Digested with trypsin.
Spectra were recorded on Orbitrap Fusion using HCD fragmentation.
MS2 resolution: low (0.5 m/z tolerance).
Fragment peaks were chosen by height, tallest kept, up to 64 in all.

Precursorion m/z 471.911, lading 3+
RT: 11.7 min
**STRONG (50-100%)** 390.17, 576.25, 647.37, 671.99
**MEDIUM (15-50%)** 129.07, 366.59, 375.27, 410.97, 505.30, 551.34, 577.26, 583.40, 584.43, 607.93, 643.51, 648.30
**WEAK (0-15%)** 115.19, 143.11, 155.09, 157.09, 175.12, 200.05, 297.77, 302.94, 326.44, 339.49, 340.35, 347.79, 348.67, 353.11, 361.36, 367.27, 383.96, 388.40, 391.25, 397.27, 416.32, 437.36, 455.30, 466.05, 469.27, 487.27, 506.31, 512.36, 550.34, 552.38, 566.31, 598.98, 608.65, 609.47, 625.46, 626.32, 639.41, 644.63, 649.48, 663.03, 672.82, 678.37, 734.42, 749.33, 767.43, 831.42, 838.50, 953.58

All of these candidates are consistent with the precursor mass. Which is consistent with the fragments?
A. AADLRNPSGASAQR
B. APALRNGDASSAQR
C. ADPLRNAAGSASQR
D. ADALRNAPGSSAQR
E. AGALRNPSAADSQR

Candidate E: AGALRNPSAADSQR. Count the b and y ions that match: 5 for A, 8 for B, 7 for C, 4 for D and 24 for E.

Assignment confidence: 99%
Annotation:
| m/z | ion |
|---|---|
| 647.37 | y6 |
| 576.25 | y5 |
| 671.99 | y13²⁺ |
| 390.17 | y3 |
| 505.30 | y4 |
| 607.93 | y11²⁺ |
| 583.40 | b6 |
| 129.07 | b2 |
| 551.34 | y10²⁺ |
| 643.51 | y12²⁺ |
| 375.27 | b8-H2O²⁺ |
| 648.30 | y6 iso1 |
| 584.43 | b6 iso1 |
| 410.97 | b9-H2O²⁺ |
| 577.26 | y5 iso1 |
| 838.50 | b9 |
| 416.32 | y8²⁺ |
| 663.03 | y13-H2O²⁺ |
| 175.12 | y1 |
| 466.05 | precursor-H2O³⁺ |
| 734.42 | y7 |
| 200.05 | b3 |
| 767.43 | b8 |
| 506.31 | y4 iso1 |
| 391.25 | y3 iso1 |
| 455.30 | b10²⁺ |
| 566.31 | b6-NH3 |
| 469.27 | b5 |
| 831.42 | y8 |
| 487.27 | y4-H2O |